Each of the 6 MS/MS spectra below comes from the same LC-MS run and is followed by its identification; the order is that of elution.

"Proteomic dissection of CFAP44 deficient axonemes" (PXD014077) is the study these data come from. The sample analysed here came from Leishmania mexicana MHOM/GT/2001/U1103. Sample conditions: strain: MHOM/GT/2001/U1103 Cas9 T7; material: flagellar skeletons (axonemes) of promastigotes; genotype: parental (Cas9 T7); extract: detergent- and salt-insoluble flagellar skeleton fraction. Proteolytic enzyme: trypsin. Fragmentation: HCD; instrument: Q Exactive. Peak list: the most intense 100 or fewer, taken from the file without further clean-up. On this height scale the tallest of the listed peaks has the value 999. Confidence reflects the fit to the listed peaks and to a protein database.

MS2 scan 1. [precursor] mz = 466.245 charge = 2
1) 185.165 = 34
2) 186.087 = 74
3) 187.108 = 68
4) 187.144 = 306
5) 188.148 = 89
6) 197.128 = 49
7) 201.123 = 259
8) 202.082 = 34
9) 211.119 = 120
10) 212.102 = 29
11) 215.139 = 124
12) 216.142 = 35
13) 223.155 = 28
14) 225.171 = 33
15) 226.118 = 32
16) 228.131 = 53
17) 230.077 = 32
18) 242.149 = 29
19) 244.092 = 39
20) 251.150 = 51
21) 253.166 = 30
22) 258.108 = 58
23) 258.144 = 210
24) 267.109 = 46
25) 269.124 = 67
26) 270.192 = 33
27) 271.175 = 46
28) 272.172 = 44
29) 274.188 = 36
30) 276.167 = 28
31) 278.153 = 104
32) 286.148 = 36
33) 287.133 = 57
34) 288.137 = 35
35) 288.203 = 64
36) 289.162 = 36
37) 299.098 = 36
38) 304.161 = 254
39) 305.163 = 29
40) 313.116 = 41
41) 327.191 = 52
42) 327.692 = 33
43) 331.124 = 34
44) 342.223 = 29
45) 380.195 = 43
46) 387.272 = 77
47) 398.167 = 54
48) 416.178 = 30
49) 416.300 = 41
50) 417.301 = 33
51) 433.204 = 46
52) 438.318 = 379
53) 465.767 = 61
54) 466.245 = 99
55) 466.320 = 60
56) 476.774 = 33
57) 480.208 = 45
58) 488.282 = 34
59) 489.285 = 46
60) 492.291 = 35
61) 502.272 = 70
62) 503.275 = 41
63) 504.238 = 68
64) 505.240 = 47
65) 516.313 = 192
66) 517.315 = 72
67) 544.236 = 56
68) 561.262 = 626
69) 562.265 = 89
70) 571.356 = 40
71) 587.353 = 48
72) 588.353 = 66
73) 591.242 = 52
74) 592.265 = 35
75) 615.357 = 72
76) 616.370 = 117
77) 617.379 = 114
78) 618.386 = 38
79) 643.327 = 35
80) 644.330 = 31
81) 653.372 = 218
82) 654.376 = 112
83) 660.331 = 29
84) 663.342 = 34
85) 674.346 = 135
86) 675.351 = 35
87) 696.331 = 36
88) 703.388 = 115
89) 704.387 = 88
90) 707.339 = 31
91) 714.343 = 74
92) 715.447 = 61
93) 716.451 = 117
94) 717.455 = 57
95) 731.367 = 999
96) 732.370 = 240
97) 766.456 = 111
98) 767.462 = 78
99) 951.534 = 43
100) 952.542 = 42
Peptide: SLGLGAEER
Confidence in the match: almost certain, 99%
Runners-up: -
Monoisotopic mass: 930.4771 Da
Intensity explained: 40%
Bond coverage: 6 of 8
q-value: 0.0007
Order not shown by the fragments: S1-L2, E8-R9
Assignments: y2 (304.161), y3 (433.204), y4 (504.238), y5 (561.262), y6 (674.346), y7 (731.367), b2 (201.123), b3 (258.144), y2-18 (286.148), y2-17 (287.133), y3-17 (416.178), y5-17 (544.236), y7-17 (714.343), prec(2+) (466.245), int(LGA) (242.149), int(GAE) (258.108), y2 isotope (305.163), y4 isotope (505.240), y5 isotope (562.265), y6 isotope (675.351), y7 isotope (732.370)

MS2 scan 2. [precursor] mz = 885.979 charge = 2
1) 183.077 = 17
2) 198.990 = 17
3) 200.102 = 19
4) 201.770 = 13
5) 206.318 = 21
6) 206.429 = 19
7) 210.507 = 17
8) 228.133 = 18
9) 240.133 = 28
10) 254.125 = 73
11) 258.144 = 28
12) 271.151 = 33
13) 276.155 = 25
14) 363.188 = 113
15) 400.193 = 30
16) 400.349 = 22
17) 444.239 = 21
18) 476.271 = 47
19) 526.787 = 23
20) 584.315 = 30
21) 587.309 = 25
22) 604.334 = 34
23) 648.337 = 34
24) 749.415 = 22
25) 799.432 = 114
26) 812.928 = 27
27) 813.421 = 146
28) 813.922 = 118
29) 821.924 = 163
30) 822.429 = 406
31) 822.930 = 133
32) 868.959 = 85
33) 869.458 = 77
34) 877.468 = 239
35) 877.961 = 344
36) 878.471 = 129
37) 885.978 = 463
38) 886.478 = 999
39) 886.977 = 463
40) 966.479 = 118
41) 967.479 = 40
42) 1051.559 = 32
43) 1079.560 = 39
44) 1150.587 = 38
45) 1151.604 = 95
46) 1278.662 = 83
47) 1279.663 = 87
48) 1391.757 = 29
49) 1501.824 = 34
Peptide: NREALRENLAQLSEK
Confidence in the match: almost certain, 99%
Runners-up: -
Monoisotopic mass: 1769.9384 Da
Intensity explained: 31%
Bond coverage: 8 of 14
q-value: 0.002
Order not shown by the fragments: N1-R2, A4-L5, R6-A10
Assignments: y2 (276.155), y3 (363.188), y4 (476.271), y5 (604.334), b2 (271.151), b3 (400.193), b5 (584.315), b11(2+) (648.337), b14(2+) (812.928), y2-18 (258.144), y5-17 (587.309), b2-17 (254.125), b8-17 (966.479), b9-17 (1079.560), b10-17 (1150.587), b11-17 (1278.662), prec-17(2+) (877.468), prec(2+) (885.978), b8-17 isotope (967.479), b11-17 isotope (1279.663)

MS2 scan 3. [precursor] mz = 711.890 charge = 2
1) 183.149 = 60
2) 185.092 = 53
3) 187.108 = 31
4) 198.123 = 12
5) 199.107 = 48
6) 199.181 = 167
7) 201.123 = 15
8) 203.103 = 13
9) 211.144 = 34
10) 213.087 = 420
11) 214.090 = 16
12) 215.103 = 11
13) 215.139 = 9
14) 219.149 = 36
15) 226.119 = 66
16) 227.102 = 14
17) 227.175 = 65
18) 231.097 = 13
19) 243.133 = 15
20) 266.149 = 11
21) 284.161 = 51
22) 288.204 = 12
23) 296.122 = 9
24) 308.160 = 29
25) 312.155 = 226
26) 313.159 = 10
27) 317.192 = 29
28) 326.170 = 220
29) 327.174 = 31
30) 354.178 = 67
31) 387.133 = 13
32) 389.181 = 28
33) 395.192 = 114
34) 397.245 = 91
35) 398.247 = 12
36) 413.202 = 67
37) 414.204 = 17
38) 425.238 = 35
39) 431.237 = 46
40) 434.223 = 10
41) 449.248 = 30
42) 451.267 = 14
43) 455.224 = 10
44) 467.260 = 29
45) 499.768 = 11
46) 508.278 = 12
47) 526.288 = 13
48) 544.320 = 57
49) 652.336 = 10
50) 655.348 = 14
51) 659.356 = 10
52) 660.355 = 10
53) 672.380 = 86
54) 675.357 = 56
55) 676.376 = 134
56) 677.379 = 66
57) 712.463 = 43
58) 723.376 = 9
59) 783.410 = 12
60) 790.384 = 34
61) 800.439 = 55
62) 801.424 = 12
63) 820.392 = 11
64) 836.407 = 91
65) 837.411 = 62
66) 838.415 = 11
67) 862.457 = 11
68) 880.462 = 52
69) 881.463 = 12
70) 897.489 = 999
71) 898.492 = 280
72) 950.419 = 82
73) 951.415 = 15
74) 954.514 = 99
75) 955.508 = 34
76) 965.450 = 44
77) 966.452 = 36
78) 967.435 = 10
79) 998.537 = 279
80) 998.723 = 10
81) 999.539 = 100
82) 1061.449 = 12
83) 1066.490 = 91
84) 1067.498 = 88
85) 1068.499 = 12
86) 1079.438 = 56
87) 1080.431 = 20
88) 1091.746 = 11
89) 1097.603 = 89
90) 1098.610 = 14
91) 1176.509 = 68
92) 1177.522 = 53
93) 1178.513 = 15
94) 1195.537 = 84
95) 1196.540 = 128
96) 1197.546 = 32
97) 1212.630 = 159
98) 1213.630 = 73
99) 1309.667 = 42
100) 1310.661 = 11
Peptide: LPDVTPQQINAAR
Confidence in the match: almost certain, 99%
Runners-up: -
Monoisotopic mass: 1421.7627 Da
Intensity explained: 66%
Bond coverage: 10 of 12
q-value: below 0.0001
Order not shown by the fragments: A11-R13
Assignments: y3 (317.192), y4 (431.237), y5 (544.320), y6 (672.380), y7 (800.439), y8 (897.489), y8(2+) (449.248), y9 (998.537), y9(2+) (499.768), y10 (1097.603), y11 (1212.630), y12 (1309.667), y12(2+) (655.348), b2 (211.144), b3 (326.170), b4 (425.238), b5 (526.288), y7-17 (783.410), y8-17 (880.462), b3-18 (308.160), b5-18 (508.278), a2 (183.149), a4 (397.245), int(PD-28) (185.092), int(DV-28) (187.108), int(PQ-28) (198.123), int(TP) (199.107), int(VT) (201.123), int(PD) (213.087), int(DV) (215.103), int(PQ) (226.119), int(PDV) (312.155), int(PQQ) (354.178), int(PDVT) (413.202), int(TPQQ) (455.224), int(PQQI) (467.260), int(PQQINA) (652.336), int(PD) isotope (214.090), int(PDV) isotope (313.159), b3 isotope (327.174), a4 isotope (398.247), int(PDVT) isotope (414.204), y8-17 isotope (881.463), y8 isotope (898.492), y9 isotope (999.539), y10 isotope (1098.610), y11 isotope (1213.630), y12 isotope (1310.661)

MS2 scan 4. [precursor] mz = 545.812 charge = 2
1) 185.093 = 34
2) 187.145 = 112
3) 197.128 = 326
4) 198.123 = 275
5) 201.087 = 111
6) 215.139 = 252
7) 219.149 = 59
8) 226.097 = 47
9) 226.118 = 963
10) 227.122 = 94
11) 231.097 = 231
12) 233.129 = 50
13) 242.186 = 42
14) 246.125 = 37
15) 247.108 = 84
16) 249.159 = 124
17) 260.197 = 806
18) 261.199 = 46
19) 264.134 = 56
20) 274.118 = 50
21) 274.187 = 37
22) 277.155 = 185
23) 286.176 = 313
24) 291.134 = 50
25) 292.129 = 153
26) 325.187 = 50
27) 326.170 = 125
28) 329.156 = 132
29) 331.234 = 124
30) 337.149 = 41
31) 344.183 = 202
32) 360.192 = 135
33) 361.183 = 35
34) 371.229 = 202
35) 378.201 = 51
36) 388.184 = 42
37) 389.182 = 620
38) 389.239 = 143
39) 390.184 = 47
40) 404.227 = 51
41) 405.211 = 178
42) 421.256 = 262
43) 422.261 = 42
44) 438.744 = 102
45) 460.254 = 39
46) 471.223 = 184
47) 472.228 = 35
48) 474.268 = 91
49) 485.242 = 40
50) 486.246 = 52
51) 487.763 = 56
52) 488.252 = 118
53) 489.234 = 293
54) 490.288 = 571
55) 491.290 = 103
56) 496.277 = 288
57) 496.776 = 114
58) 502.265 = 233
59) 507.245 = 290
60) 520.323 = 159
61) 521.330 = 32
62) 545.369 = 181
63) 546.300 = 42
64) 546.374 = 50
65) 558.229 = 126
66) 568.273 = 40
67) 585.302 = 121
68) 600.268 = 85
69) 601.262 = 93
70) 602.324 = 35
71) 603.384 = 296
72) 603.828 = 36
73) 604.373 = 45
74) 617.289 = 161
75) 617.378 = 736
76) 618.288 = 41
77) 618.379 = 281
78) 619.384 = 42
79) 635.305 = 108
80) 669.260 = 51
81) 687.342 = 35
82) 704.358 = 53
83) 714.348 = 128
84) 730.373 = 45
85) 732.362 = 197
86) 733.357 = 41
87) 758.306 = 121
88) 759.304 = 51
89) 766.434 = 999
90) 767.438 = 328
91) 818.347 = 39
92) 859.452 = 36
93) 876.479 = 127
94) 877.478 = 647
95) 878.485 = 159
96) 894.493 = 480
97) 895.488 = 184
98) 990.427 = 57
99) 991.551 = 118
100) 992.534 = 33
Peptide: VPQYITEIK
Confidence in the match: almost certain, 99%
Runners-up: -
Monoisotopic mass: 1089.6070 Da
Intensity explained: 44%
Bond coverage: 7 of 8
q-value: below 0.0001
Order not shown by the fragments: I8-K9
Assignments: y2 (260.197), y3 (389.239), y4 (490.288), y6 (766.434), y7 (894.493), y8 (991.551), y8(2+) (496.277), b2 (197.128), b3 (325.187), b4 (488.252), y2-18 (242.186), y3-18 (371.229), y7-18 (876.479), y7-18(2+) (438.744), y8-17(2+) (487.763), b4-17 (471.223), a4 (460.254), int(ITE-18) (326.170), int(ITE) (344.183), int(YIT-18) (360.192), int(YIT) (378.201), int(PQY) (389.182), int(QYI) (405.211), int(PQYI) (502.265), int(YITE) (507.245), y2 isotope (261.199), int(PQY) isotope (390.184), b4-17 isotope (472.228), y4 isotope (491.290), y8(2+) isotope (496.776), y6 isotope (767.438)

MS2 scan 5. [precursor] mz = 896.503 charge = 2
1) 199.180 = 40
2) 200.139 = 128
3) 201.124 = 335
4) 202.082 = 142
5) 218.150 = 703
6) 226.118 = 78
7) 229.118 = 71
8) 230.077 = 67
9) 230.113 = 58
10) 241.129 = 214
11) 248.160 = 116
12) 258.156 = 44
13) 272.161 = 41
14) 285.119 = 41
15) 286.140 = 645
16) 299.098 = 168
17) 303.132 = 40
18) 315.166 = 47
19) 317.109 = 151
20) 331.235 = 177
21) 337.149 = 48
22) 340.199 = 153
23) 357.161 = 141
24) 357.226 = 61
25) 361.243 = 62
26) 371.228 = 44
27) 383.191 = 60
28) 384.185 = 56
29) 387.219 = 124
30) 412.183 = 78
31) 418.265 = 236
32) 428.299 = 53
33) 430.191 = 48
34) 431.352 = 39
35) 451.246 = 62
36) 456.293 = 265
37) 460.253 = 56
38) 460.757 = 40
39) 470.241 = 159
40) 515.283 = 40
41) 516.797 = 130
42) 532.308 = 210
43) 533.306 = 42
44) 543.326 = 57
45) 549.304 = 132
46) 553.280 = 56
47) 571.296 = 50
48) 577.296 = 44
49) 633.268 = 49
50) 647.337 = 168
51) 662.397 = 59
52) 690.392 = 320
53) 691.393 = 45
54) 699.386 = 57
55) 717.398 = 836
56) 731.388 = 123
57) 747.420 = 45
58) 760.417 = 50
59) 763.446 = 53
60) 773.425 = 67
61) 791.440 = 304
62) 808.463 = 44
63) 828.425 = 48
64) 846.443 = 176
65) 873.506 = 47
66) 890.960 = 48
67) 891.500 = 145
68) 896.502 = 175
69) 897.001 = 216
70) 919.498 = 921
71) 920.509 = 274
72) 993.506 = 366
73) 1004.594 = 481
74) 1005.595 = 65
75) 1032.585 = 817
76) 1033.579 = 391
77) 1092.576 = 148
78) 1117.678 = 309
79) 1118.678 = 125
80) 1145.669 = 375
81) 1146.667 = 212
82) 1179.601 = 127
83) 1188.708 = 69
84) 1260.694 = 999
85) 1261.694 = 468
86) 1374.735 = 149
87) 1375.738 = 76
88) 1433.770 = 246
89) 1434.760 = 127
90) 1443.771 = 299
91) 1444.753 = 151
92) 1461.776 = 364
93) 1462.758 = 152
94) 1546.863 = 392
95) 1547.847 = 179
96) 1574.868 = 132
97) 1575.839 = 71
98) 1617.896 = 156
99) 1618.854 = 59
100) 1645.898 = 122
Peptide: TRVVSFTQLIDNSIAK
Confidence in the match: almost certain, 99%
Runners-up: -
Monoisotopic mass: 1790.9890 Da
Intensity explained: 72%
Bond coverage: 14 of 15
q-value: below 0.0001
Order not shown by the fragments: T1-R2
Assignments: y2 (218.150), y3 (331.235), y4 (418.265), y5 (532.308), y6 (647.337), y7 (760.417), y8 (873.506), b2 (258.156), b3 (357.226), b4 (456.293), b5 (543.326), b6 (690.392), b7 (791.440), b8 (919.498), b8(2+) (460.253), b9 (1032.585), b9(2+) (516.797), b10 (1145.669), b11 (1260.694), b12 (1374.735), b13 (1461.776), b13(2+) (731.388), b14 (1574.868), b15 (1645.898), y2-18 (200.139), y2-17 (201.124), y5-17 (515.283), b2-17 (241.129), b3-17 (340.199), b7-18 (773.425), b8-18(2+) (451.246), b13-18 (1443.771), b13-17 (1444.753), a4 (428.299), a6 (662.397), a7 (763.446), a8 (891.500), a9 (1004.594), a10 (1117.678), a13 (1433.770), a14 (1546.863), a15 (1617.896), prec(2+) (896.502), int(NS) (202.082), int(ID) (229.118), int(DN) (230.077), int(TQ) (230.113), int(SIA) (272.161), int(DNS-18) (299.098), int(NSI) (315.166), int(DNS) (317.109), int(IDNS) (430.191), b8(2+) isotope (460.757), y5 isotope (533.306), b6 isotope (691.393), prec(2+) isotope (897.001), b8 isotope (920.509), a9 isotope (1005.595), a10 isotope (1118.678), b10 isotope (1146.667), b11 isotope (1261.694), b12 isotope (1375.738)

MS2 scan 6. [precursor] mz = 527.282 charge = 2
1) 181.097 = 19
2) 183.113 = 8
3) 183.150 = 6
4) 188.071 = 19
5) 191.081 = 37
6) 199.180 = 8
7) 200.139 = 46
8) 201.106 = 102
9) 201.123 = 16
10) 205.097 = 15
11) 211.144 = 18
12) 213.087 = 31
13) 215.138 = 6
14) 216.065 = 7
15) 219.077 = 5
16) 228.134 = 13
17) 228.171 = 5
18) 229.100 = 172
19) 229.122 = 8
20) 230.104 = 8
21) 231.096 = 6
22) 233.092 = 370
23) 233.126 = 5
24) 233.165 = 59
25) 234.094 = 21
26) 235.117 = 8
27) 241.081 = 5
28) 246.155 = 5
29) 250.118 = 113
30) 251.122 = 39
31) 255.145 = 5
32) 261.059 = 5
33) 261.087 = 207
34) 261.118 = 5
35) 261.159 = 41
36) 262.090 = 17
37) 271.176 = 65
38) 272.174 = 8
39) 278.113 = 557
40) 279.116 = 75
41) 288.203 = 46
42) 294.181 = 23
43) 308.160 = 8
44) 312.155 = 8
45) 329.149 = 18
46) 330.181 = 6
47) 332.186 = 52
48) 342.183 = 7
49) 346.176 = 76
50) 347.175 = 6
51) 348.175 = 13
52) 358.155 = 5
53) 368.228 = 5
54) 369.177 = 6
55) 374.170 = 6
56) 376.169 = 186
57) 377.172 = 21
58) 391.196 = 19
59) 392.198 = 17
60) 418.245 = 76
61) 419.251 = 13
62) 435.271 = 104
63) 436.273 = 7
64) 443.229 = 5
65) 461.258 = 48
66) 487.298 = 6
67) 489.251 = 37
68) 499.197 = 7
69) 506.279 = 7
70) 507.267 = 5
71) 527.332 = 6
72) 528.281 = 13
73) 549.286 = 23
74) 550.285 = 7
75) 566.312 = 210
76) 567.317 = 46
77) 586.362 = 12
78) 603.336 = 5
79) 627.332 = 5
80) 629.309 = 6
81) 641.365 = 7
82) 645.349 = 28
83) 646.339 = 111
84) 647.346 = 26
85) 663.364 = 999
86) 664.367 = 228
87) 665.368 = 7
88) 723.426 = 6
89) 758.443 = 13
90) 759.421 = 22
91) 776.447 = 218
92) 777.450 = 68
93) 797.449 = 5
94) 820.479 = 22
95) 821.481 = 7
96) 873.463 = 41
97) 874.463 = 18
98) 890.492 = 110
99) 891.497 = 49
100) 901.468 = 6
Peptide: YNLPMFLR
Confidence in the match: almost certain, 99%
Runners-up: -
Monoisotopic mass: 1052.5477 Da
Intensity explained: 81%
Bond coverage: 6 of 7
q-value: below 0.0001
Order not shown by the fragments: L7-R8
Assignments: y2 (288.203), y3 (435.271), y4 (566.312), y5 (663.364), y5(2+) (332.186), y6 (776.447), y7 (890.492), b2 (278.113), b3 (391.196), y2-17 (271.176), y3-17 (418.245), y4-17 (549.286), y5-17 (646.339), y6-17 (759.421), y7-17 (873.463), b2-17 (261.087), b3-17 (374.170), a2 (250.118), int(LP-28) (183.150), int(NL-28) (200.139), int(PM-28) (201.106), int(LP) (211.144), int(NL) (228.134), int(PM) (229.100), int(FL-28) (233.165), int(MF-28) (251.122), int(FL) (261.159), int(MF) (279.116), int(LPM) (342.183), int(PMF) (376.169), int(MFL) (392.198), int(LPMF) (489.251), int(PM) isotope (230.104), b2-17 isotope (262.090), int(PMF) isotope (377.172), y3-17 isotope (419.251), y3 isotope (436.273), y4-17 isotope (550.285), y4 isotope (567.317), y5-17 isotope (647.346), y5 isotope (664.367), y5 2nd isotope (665.368), y6 isotope (777.450), y7-17 isotope (874.463), y7 isotope (891.497)